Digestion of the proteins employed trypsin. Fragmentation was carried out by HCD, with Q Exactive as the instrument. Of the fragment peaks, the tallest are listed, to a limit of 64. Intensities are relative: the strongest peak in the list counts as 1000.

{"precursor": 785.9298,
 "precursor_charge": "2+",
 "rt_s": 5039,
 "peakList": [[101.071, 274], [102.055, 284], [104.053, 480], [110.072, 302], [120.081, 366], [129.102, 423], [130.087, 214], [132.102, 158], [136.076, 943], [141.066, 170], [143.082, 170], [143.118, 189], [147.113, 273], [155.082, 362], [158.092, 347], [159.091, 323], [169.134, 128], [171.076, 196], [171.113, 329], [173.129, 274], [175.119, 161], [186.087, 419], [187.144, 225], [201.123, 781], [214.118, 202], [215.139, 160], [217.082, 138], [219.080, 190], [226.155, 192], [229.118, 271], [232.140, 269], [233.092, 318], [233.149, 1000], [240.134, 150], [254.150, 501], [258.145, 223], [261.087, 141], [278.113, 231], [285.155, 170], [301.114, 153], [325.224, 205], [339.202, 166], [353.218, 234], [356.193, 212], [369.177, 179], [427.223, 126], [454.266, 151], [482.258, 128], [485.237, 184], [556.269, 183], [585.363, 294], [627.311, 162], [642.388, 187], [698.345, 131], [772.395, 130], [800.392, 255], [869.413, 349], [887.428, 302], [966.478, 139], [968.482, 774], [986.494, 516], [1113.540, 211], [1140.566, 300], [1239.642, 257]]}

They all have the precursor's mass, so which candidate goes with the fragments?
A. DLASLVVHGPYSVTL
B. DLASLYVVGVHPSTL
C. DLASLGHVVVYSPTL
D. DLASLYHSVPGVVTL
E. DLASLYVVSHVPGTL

D, which is DLASLYHSVPGVVTL. Count the b and y ions that match: 4 for A, 3 for B, 3 for C, 9 for D and 3 for E.

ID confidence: 99%
Peak identities: imm H (110.072) | y1 (132.102) | imm Y (136.076) | a2 (201.123) | y2-H2O (215.139) | b2 (229.118) | y2 (233.149) | VPG internal (254.150) | VPGV internal (353.218) | b4-H2O (369.177) | PGVVT internal (454.266) | b5-H2O (482.258) | y6 (585.363) | a7 (772.395) | b7 (800.392) | b8-H2O (869.413) | b8 (887.428) | b9-H2O (968.482) | b9 (986.494) | b11 (1140.566) | b12 (1239.642)